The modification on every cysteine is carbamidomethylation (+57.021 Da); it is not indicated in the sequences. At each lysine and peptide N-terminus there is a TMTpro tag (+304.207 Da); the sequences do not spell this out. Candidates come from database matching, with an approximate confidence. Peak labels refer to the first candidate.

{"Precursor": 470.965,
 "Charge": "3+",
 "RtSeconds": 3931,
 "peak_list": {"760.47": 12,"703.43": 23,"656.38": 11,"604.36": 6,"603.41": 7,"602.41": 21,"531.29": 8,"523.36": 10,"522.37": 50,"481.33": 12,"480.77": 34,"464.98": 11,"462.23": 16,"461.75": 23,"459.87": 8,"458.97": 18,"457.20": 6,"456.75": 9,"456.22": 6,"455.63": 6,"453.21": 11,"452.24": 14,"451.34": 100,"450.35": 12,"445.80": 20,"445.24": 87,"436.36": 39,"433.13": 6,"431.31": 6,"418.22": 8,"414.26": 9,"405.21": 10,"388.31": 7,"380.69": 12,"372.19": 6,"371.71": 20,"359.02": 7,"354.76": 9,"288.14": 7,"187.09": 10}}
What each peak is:
451.34: y1
522.37: y2
354.76: y4^2
405.21: y5^2
418.22: b1
531.29: b2
602.41: b3
703.43: b4
760.47: b5
380.69: b5^2
445.24: b6^2
480.77: b7^2
371.71: b5-18^2
436.36: b6-18^2
464.98: parent-18^3
452.24: y1 13C
523.36: y2 13C
603.41: b3 13C
Proposed peptide: LLATGEAK
ID confidence: firm
Competing matches: none in contention
Elemental formula: C51[13C]14H113N11[15N]4O18
Theoretical neutral mass: 1409.8739 Da
Bond coverage: 7 of 7
Organism: Streptomyces formicae
Residues the ladder does not order: none

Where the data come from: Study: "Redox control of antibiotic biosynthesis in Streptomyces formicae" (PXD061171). Sample species: Streptomyces formicae. Sample details: material: whole-cell biomass; medium: SFM agar; time: 5 days growth. Enzyme: trypsin. The instrument was Orbitrap Eclipse, and the fragmentation method was CID. Fragments were measured at unit resolution, so match them within 0.5 m/z.